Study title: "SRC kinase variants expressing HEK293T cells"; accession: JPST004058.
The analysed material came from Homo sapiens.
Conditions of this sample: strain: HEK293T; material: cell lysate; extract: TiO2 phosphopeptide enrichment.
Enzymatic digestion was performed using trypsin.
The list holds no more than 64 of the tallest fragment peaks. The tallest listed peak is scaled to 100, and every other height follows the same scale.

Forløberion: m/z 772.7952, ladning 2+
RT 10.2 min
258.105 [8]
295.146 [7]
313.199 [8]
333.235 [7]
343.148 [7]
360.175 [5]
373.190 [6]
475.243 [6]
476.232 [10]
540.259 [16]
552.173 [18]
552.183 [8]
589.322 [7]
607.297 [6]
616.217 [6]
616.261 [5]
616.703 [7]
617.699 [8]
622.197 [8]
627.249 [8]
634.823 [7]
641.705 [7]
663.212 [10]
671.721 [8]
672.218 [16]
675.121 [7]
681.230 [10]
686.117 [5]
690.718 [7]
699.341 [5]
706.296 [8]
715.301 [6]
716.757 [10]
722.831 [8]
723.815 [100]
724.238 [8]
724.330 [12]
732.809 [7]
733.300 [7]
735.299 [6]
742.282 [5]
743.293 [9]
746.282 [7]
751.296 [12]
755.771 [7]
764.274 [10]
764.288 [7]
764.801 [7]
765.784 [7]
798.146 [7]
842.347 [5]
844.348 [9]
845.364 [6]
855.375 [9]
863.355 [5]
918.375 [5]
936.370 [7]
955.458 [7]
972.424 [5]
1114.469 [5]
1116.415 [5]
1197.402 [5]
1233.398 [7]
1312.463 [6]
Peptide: LAQEC(cam)C(cam)Y(ph)HNNR
Posterior probability: 0.90
PTMs: carbamidomethylation on C5, carbamidomethylation on C6 and phosphorylation on Y7
Calculated mass: 1543.5697 Da
Share of listed intensity explained: 28%
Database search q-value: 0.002
Protein match: Integrator complex subunit 7 (INTS7, Q9NVH2)
Position in protein: 347-357
Measured neutral mass: 1543.576 Da
Marked peaks:
- precursor-H3PO4++, 723.815
- y9-NH3++, 672.218
- y4, 540.259
- precursor-NH3++, 764.274
- y7++, 552.183
- y9-H2O++, 671.721
- y8++, 616.703